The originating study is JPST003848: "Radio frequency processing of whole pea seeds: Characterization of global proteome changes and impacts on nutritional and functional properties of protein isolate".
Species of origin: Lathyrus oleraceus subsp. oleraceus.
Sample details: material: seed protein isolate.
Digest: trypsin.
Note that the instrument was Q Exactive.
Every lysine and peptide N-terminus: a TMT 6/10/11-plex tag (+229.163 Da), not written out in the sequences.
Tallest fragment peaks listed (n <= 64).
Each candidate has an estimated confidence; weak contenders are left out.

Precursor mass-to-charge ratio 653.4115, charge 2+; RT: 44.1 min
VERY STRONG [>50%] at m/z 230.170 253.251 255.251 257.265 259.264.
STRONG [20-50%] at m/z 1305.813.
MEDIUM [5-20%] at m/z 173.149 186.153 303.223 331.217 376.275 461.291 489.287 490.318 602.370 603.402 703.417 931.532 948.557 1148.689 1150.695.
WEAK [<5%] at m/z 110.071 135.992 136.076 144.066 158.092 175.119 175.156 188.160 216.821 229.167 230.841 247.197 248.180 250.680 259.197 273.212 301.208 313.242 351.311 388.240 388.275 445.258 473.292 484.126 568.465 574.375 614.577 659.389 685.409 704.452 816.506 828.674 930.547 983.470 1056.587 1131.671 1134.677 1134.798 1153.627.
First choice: TGTLTLNK
Confidence: 0.99
Runners-up: none
Modified residues: only the fixed ones | Chemical formula: C52[13C]8H106N12[15N]2O17 | Share of listed intensity explained: 34% | Backbone bonds with an ion: 7 of 7 | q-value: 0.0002 | Measured neutral mass: 1304.808 Da | Order not fixed by the main ion series: none
Peak labels: intact tag at 230.17 | prec+ at 1305.81 | y1+ at 376.28 | b5+ at 703.42 | b3+ at 489.29 | b1+ at 331.22 | y2+ at 490.32 | b4+ at 602.37 | y3+ at 603.40 | a1+ at 303.22 | a3+ at 461.29 | b7+ at 930.55 | y4+ at 704.45 | b5-H2O+ at 685.41 | b2+ at 388.24 | a4+ at 574.38 | b6+ at 816.51 | y2-NH3+ at 473.29